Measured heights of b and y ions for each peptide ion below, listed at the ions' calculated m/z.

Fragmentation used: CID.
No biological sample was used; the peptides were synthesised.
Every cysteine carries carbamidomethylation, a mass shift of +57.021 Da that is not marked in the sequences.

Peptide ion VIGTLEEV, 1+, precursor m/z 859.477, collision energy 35
371.229	90	b4
376.171	30	y3
484.313	220	b5
489.255	90	y4
590.303	60	y5
613.356	380	b6
647.325	270	y6
742.398	999	b7
760.409	70	y7

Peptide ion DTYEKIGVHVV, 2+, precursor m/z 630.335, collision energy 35
217.082	40	b2
354.214	70	y3
380.145	20	b3
440.766	10	y8^2+
453.282	30	y4
509.188	90	b4
510.303	110	y5
522.261	999	b9^2+
571.796	470	b10^2+
572.822	290	y10^2+
623.388	40	y6
637.283	10	b5
750.367	90	b6
751.482	140	y7
807.388	20	b7
880.525	100	y8
906.457	150	b8
1043.516	140	b9

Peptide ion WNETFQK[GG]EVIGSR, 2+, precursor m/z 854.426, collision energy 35
262.151	60	y2
301.130	160	b2
319.172	939	y3
430.172	160	b3
432.257	959	y4
451.756	30	y7^2+
515.786	20	y8^2+
524.746	10	b7^2+
531.325	659	y5
589.267	110	b8^2+
638.801	10	b9^2+
639.844	100	y10^2+
660.367	949	y6
678.288	110	b5
695.344	280	b10^2+
704.365	549	y11^2+
723.854	50	b11^2+
761.386	290	y12^2+
767.370	90	b12^2+
806.347	190	b6
902.505	799	y7
1030.564	709	y8
1048.485	350	b7
1177.632	999	y9
1276.596	609	b9
1278.680	629	y10
1389.680	959	b10
1407.723	260	y11
1446.701	120	b11
1521.766	30	y12
1533.733	130	b12

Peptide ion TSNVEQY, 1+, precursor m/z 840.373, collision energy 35
303.130	50	b3
310.140	100	y2
402.198	210	b4
439.182	160	y3
531.241	470	b5
538.251	50	y4
652.294	130	y5
659.299	999	b6